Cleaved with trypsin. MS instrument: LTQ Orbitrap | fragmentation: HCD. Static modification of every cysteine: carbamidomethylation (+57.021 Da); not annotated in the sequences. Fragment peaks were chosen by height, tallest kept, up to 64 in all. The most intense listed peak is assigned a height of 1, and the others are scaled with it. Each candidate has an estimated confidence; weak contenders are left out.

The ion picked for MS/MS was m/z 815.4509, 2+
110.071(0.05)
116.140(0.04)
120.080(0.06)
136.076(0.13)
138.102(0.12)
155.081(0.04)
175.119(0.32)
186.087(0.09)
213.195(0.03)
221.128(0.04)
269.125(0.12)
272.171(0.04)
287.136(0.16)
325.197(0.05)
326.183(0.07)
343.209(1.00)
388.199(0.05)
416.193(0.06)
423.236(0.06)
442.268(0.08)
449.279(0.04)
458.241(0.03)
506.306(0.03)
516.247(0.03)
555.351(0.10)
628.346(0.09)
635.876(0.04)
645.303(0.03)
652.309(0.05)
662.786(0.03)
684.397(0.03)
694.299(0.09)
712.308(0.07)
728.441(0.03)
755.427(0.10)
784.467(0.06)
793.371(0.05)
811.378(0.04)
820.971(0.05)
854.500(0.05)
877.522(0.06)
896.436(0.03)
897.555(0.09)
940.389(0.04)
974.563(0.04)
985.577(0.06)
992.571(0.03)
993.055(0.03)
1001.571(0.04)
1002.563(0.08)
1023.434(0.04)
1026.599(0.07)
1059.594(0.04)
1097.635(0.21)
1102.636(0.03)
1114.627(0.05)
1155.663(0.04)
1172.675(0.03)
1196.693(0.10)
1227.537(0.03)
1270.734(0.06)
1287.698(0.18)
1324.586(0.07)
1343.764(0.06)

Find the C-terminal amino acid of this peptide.
Arginine (R)

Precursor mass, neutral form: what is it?
First m/z − 1.00728, then × 2: 1628.887 Da.

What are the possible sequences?
ANTFVAELK(+28.03)GLDPAR (prob. 0.90)

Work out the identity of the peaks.
175.119  y(1)
343.209  y(3)
458.241  y(4)
628.346  y(6)
784.467  y(7)
897.555  y(8)
449.279  y(8)(2+)
1026.599  y(9)
1097.635  y(10)
1196.693  y(11)
1343.764  y(12)
186.087  b(2)
287.136  b(3)
1002.563  b(9)
1059.594  b(10)
1172.675  b(11)
1287.698  b(12)
325.197  y(3)-18
326.183  y(3)-17
269.125  b(3)-18
416.193  b(4)-18
516.247  b(5)-17
1155.663  b(11)-17
442.268  internal K(+28.03)GLD
120.080  imm. F

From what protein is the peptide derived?
Malate dehydrogenase, mitochondrial (Mdh2, P08249), residues 177 to 191.

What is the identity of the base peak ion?
Peak m/z 343.209 -> y(3): the last 3 residues (PAR), charge 1+.

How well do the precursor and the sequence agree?
We calculate m/z 815.4516, so the error is -0.8 ppm.

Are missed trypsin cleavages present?
None were missed.